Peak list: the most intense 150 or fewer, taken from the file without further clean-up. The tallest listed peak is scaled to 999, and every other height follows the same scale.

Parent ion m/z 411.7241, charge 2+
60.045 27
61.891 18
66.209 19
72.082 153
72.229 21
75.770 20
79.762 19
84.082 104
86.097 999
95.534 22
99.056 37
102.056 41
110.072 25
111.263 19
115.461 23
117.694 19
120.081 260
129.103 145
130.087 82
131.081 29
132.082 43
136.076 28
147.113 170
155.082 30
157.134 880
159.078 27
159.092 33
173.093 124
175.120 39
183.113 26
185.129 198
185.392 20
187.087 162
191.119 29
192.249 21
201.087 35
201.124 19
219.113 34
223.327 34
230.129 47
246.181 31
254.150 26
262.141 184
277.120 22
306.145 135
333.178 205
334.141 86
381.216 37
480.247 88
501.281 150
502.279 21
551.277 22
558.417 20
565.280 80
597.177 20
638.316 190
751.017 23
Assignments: {"86.097": "immonium L/I", "157.134": "a2+", "120.081": "immonium F", "333.178": "y3+", "185.129": "b2+", "638.316": "y6+", "262.141": "y2+", "147.113": "y1+", "129.103": "y1-H2O+", "306.145": "int SAF", "84.082": "immonium K-NH3", "480.247": "y4+", "334.141": "int FAD", "130.087": "y1-NH3+", "219.113": "int AF", "131.081": "int SA-CO", "191.119": "int AF-CO", "60.045": "immonium S", "159.078": "int SA", "254.150": "b3-H2O+", "183.113": "int LS-H2O", "201.124": "int LS"}
Call: ALSAFADK
P(correct): 99%
Modified residues: none | Precursor error: +6.5 ppm | Share of listed intensity explained: 73% | Cleavages seen: 5 of 7 | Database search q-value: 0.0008 | Observed mass: 821.434 Da | Order not fixed by the main ion series: A1-L2, S3-A4

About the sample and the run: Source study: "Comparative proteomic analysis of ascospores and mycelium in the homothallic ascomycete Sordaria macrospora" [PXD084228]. The sample originates from Sordaria macrospora. The sample: genotype: wild type; medium: SWG medium. Enzyme: trypsin. MS instrument: Q Exactive HF | fragmentation: HCD.